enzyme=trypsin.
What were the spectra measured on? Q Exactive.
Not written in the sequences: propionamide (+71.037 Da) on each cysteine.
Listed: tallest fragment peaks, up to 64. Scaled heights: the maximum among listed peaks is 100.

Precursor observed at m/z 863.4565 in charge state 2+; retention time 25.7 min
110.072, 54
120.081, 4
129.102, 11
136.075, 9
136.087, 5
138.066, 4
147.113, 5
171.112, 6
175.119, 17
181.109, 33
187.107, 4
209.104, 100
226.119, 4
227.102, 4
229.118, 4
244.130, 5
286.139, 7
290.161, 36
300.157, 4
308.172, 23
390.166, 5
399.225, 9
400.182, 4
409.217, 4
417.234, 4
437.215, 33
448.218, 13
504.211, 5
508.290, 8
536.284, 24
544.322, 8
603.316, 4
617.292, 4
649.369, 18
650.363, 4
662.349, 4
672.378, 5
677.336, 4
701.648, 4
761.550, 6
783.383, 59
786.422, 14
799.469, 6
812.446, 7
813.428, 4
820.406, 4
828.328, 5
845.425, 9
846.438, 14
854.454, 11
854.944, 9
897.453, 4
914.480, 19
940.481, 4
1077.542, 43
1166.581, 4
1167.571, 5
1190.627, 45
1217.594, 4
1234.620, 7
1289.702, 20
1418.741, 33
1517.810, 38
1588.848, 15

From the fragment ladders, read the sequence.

The precursor has m/z 863.4565 and charge 2+, which gives a neutral mass of 1724.898 Da.

We read the y series from the C-terminus, starting from water plus a proton (19.018):
y1 175.119: +156.101 = R
y? 544.322: +369.203 = an unread stretch
y? 672.378: +128.056 = Q
y? 786.422: +114.044 = N
y? 914.480: +128.058 = Q
y? 1077.542: +163.062 = Y
y? 1190.627: +113.085 = L/I
y? 1289.702: +99.075 = V
y? 1418.741: +129.039 = E
y? 1517.810: +99.069 = V
y? 1588.848: +71.038 = A
From the last y ion to the intact peptide (MH+): 137.06 = H

b series, read from the N-terminus, beginning at a proton (1.007):
b2 209.104: +208.097 = possibly A + H (order not shown)
b3 308.172: +99.068 = V
b4 437.215: +129.043 = E
b5 536.284: +99.069 = V
b6 649.369: +113.085 = L/I
b8 940.481: +291.112 = possibly Q + Y (order not shown)

The steps fix HAVEVLYQNQ<369.203>R, where a mass stands for residues that they leave open. Read L as L or I.

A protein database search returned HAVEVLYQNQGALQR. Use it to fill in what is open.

The gap of 369.203 is GALQ, calculated 369.201.
The whole peptide comes to 1724.896 Da, against 1724.898 measured.

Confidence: firm
Identified fragments:
| m/z | ion |
|---|---|
| 110.072 | immonium H |
| 136.075 | immonium Y |
| 171.112 | int. AV |
| 175.119 | y1 |
| 181.109 | a2 |
| 209.104 | b2 |
| 229.118 | int. VE |
| 290.161 | b3-H2O |
| 300.157 | int. AVE |
| 308.172 | b3 |
| 399.225 | int. AVEV |
| 409.217 | a4 |
| 437.215 | b4 |
| 508.290 | a5 |
| 536.284 | b5 |
| 544.322 | y5 |
| 649.369 | b6 |
| 672.378 | y6 |
| 786.422 | y7 |
| 854.454 | p-H2O^2 |
| 854.944 | p-NH3^2 |
| 897.453 | y8-NH3 |
| 914.480 | y8 |
| 940.481 | b8 |
| 1077.542 | y9 |
| 1190.627 | y10 |
| 1289.702 | y11 |
| 1418.741 | y12 |
| 1517.810 | y13 |
| 1588.848 | y14 |